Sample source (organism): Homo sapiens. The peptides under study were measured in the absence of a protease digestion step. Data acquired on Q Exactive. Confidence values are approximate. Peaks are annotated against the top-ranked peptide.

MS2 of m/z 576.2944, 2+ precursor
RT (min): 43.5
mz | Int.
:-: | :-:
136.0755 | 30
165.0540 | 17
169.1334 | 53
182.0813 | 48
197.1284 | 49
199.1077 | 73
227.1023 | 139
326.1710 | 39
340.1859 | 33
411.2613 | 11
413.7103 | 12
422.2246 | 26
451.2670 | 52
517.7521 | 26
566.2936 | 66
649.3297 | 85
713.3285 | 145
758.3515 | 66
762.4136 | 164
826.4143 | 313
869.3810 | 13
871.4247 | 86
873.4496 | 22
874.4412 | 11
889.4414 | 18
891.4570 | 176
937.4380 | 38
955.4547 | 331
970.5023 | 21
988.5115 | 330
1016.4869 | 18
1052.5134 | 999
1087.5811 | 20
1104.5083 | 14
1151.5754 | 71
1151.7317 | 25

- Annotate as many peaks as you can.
  imm Y (136.0755) | a2 (169.1334) | y1 (182.0813) | b2 (197.1284) | PE-CO internal (199.1077) | PE internal (227.1023) | b3 (326.1710) | PEI internal (340.1859) | y6^2+ (413.7103) | y3 (451.2670) | y8-H2O^2+ (517.7521) | y4 (566.2936) | y5-CH4SO (649.3297) | y5 (713.3285) | PEIM[+15.9949]DR internal (758.3515) | y6-CH4SO (762.4136) | y6 (826.4143) | y7-CH4SO (891.4570) | y7-H2O (937.4380) | y7 (955.4547) | b8 (970.5023) | y8-CH4SO (988.5115) | y8 (1052.5134) | precursor (1151.5754)

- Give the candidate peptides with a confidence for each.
  VPEIM[+15.9949]DRIY
Match probability: 0.99
Close rivals: n/a

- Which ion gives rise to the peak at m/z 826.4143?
  m/z 826.4143: y6, the last 6 residues (IMDRIY), charge 1+.